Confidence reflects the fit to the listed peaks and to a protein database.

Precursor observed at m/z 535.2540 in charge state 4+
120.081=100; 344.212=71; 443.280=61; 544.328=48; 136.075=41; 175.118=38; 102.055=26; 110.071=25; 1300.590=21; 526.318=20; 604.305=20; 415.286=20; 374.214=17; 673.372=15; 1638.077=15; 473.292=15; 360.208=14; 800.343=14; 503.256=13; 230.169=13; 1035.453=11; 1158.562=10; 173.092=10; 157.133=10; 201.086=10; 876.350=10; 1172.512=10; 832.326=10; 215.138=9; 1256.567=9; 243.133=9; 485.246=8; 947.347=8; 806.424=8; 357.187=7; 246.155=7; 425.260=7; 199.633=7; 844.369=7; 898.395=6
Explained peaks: 175.12 (y1 +R); 246.16 (y2 +A); 374.21 (y3 +Q); 503.26 (y4 +E); 604.31 (y5 +T); 344.21 (b1 +[TMT6plex]-N); 443.28 (b2 +V); 544.33 (b3 +T); 806.42 (b5 +FD); 1300.59 (b9); 357.19 (y3-NH3); 485.25 (y4-H2O); 526.32 (b3-H2O); 415.29 (a2); 215.14 (int EL-CO); 243.13 (int EL); 102.06 (imm E); 120.08 (imm F); 136.08 (imm Y); 230.17 (tag ion)
Peptide matches:
1. [TMT6plex]-NVTFDELVDAYTEQAR with a calcium ion in place of two protons (+37.947 Da); the site is not settled (very likely)
Protein's organism: Nematostella vectensis
Precursor neutral mass: 2136.987 Da

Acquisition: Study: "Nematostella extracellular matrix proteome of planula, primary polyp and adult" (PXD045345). Source organism: Nematostella vectensis. Sample details: material: decellularized mesoglea (extracellular matrix). The digest was prepared with trypsin. Mass spectrometer used: Q Exactive.